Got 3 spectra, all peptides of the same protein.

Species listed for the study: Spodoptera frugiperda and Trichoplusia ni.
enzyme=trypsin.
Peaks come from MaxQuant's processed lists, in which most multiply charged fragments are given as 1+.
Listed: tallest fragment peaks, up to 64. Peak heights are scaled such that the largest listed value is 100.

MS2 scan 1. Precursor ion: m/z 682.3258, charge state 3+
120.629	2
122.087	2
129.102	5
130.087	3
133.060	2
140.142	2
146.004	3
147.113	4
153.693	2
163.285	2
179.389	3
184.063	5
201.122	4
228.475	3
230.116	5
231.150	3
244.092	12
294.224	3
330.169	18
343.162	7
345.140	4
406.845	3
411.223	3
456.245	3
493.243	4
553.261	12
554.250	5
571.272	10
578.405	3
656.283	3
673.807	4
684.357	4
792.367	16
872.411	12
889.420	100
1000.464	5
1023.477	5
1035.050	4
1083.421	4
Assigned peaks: 147.113: y1, 493.243: y4, 792.367: y7, 889.420: y8, 244.092: b2, 343.162: b3, 456.245: b4, 571.272: b5, 684.357: b6, 129.102: y1-H2O, 130.087: y1-NH3, 553.261: b5-H2O, 554.250: b5-NH3, 230.116: internal-TQ, 345.140: internal-TQD, 656.283: internal-PGNQMQ
Plausible peptides: {"QDVIDITQDQPGNQMQSK": 0.99}

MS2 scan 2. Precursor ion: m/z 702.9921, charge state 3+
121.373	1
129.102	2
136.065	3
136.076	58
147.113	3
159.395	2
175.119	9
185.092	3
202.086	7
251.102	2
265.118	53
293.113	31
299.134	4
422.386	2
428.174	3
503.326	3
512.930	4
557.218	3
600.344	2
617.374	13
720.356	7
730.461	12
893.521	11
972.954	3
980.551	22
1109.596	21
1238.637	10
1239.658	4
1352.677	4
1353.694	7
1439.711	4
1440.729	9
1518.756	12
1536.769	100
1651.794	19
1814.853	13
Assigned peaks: 175.119: y1, 503.326: y4, 617.374: y5, 730.461: y6, 893.521: y7, 980.551: y8, 1109.596: y9, 1238.637: y10, 1352.677: y11, 1439.711: y12, 720.356: y12++, 1536.769: y13, 1651.794: y14, 1814.853: y15, 293.113: b2, 600.344: y5-NH3, 1518.756: y13-H2O, 265.118: a2, 185.092: internal-PS, 251.102: internal-SY, 299.134: internal-PSN, 428.174: internal-PSNE, 557.218: internal-PSNEE, 136.076: imm. Y
Plausible peptides: {"YEYDPSNEESYLNSLKR": 0.99}

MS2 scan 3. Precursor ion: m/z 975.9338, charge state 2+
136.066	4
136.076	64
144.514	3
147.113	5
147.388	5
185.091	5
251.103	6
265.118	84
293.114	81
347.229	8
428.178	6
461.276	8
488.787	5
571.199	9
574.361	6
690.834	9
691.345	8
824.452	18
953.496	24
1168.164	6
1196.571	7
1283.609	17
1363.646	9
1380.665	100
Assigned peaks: 147.113: y1, 347.229: y3, 461.276: y4, 574.361: y5, 824.452: y7, 953.496: y8, 1196.571: y10, 1283.609: y11, 1380.665: y12, 690.834: y12++, 293.114: b2, 571.199: b4, 1363.646: y12-NH3, 265.118: a2, 428.178: a3, 185.091: internal-PS, 251.103: internal-SY, 136.076: imm. Y
Plausible peptides: {"YEYDPSNEESYLNSLK": 0.99}

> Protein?
YLP motif-containing protein 1 (LOC113495584, A0A7E5VPE4, Trichoplusia ni).

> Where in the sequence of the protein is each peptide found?
QDVIDITQDQPGNQMQSK (377-394), YEYDPSNEESYLNSLK (871-886), YEYDPSNEESYLNSLKR (871-887).

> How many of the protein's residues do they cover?
Sequence coverage is 3% (35 of 1108 residues).